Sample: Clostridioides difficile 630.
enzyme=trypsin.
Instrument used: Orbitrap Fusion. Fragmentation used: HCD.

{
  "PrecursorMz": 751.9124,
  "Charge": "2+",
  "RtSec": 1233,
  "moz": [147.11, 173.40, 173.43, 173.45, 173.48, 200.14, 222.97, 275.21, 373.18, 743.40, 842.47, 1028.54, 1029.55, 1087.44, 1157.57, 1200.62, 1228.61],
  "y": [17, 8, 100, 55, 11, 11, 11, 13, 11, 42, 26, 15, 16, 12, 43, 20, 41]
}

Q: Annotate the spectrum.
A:
147.11: y1
275.21: y2
373.18: b3
743.40: b7
842.47: b8
1028.54: b10
1157.57: b11
1228.61: b12
1200.62: a12
200.14: int. AK
1029.55: b10 isotope

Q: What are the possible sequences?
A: RTDSVLAVGEEAKK 99%

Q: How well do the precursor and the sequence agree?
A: Calculation gives m/z 751.9123, hence an error of +0.2 ppm.

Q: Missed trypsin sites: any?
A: The chain stayed uncut after R1 and K13, which makes 2.